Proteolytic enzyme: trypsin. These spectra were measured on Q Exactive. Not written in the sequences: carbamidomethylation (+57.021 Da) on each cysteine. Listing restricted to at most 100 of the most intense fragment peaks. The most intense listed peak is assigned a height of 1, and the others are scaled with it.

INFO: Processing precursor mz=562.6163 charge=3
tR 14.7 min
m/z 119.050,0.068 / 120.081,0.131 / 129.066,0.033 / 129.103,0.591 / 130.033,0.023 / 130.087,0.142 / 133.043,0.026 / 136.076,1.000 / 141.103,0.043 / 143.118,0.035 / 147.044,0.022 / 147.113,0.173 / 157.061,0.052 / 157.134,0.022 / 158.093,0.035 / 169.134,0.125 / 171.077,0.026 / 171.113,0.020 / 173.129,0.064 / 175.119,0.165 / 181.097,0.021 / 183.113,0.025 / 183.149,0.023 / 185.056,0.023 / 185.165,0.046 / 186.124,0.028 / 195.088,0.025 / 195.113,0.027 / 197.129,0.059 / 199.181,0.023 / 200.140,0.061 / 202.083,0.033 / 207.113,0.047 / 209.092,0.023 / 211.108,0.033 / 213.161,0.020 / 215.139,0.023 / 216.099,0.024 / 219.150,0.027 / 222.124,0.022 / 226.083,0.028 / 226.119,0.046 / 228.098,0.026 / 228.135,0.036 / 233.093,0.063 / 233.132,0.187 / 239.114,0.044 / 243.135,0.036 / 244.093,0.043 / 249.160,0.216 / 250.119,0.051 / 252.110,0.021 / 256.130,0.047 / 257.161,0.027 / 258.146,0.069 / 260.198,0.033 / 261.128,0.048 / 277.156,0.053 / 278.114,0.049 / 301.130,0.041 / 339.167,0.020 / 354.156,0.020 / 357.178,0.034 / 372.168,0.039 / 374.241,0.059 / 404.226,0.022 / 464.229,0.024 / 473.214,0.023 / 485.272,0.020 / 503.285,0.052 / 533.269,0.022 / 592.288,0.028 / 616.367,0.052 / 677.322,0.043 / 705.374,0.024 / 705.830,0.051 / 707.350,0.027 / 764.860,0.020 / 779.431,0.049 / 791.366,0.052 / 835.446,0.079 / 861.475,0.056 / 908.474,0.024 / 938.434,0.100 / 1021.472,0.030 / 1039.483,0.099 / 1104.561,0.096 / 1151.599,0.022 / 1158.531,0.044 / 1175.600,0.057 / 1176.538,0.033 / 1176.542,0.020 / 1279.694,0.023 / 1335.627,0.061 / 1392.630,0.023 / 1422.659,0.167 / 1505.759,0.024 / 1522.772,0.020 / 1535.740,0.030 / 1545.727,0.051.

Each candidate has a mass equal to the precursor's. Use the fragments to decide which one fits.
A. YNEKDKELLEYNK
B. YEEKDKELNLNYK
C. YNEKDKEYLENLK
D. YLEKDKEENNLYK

Choose C, YNEKDKEYLENLK.

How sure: 99%
Labelled peaks: y1 at 147.113; y2 at 260.198; y3 at 374.241; y4 at 503.285; y5 at 616.367; y6 at 779.431; y7 at 908.474; y9 at 1151.599; y10 at 1279.694; y12 at 1522.772; b2 at 278.114; b9++ at 592.288; y1-H2O at 129.103; y1-NH3 at 130.087; y4-H2O at 485.272; y12-NH3 at 1505.759; a2 at 250.119; int LEN-H2O at 339.167; int LEN at 357.178; imm Y at 136.076
Probably mixed in: M[+15.9949]LSCAGADRLQTGMR [z=3] - y1 at 175.119; b2 at 261.128; y4 at 464.229; y6 at 705.374; y7 at 861.475; y10 at 1104.561; y11 at 1175.600; y12 at 1335.627; y13 at 1422.659; y14 at 1535.740